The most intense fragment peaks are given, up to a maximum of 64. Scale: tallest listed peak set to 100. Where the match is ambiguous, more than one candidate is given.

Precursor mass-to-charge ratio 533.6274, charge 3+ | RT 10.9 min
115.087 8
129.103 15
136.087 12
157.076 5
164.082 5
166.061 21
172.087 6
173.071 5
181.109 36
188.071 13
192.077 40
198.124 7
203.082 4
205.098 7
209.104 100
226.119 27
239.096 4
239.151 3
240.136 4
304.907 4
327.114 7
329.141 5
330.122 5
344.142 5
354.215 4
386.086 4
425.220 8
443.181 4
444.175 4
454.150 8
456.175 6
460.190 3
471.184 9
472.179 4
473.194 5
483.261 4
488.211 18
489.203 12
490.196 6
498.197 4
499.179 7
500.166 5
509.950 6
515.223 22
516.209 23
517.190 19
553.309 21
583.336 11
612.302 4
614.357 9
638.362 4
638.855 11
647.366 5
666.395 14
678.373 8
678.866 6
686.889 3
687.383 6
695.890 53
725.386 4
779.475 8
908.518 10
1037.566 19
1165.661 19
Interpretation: AHPQKEELIKSRY 0.99
Modified residues: none | Elemental formula: C71H115N21O21 | Calculated monoisotopic mass: 1597.8576 Da | Error: +1.7 ppm | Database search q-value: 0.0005 | Protein match: Uncharacterized protein (HERILL_LOCUS5471, A0A7R8UKB6) | Protein positions: 110-122 | Species: Hermetia illucens | Order not shown by the fragments: S11-Y13
Ion assignments:
- a2, 181.109
- PQ-28 internal, 198.124
- b2, 209.104
- PQ internal, 226.119
- PQK internal, 354.215
- y3, 425.220
- PQKE internal, 483.261
- y12^3+, 509.950
- y4, 553.309
- y9^2+, 583.336
- PQKEE internal, 612.302
- y10-18^2+, 638.362
- y10-17^2+, 638.855
- y10^2+, 647.366
- y5, 666.395
- y11-18^2+, 686.889
- y11-17^2+, 687.383
- y11^2+, 695.890
- PQKEEL internal, 725.386
- y6, 779.475
- y7, 908.518
- y8, 1037.566
- y9, 1165.661

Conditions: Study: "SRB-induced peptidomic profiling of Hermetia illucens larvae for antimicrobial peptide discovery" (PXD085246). The sample originates from Hermetia illucens. Experimental condition: material: whole larvae; time: fifth-instar larvae, 24 h after challenge; treatment: untreated control; extract: 8 M urea lysate, ultrafiltration filtrate (peptides). Enzyme: none (no digestion step). The peptide ions were fragmented by HCD; the mass spectrometer was Q Exactive HF-X.